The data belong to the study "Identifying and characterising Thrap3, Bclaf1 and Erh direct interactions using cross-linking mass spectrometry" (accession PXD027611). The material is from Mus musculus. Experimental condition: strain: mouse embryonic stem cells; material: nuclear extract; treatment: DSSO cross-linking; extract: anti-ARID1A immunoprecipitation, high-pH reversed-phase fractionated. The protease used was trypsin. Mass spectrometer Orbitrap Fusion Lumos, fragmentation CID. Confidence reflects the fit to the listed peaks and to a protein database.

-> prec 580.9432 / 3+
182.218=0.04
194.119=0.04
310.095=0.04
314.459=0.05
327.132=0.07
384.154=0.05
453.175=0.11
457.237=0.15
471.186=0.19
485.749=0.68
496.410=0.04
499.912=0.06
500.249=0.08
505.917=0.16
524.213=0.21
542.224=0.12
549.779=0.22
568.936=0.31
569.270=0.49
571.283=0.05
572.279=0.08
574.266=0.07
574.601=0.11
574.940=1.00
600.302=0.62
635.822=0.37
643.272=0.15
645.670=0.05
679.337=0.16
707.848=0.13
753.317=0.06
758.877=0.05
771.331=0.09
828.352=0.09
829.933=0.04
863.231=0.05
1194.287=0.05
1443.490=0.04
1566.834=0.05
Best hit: [Gln->pyro-Glu]-QNTGSATQGPAYHGVNR
Confidence: good
Modifications: cyclisation to pyroglutamate on the N-terminus | Monoisotopic mass: 1739.7976 Da | Error: +5.9 ppm | Matched intensity: 72% | Bond coverage: 8 of 16 | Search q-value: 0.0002 | Protein match: AT-rich interactive domain-containing protein 1A (Arid1a, A2BH40) | Position in protein: 1513-1529 | Protein's organism: Mus musculus | Measured neutral mass: 1739.808 Da | Stretches of unproven order: Q1-N2, P10-R17
Assigned peaks:
y8++ 457.24
y9++ 485.75
y10++ 549.78
y11++ 600.30
y12++ 635.82
y13++ 679.34
y14++ 707.85
y15+++ 505.92
b3 327.13
b4 384.15
b5 471.19
b6 542.22
b7 643.27
b8 771.33
b9 828.35
b5-H2O 453.18
b6-H2O 524.21
b8-H2O 753.32
prec-H2O+++ 574.94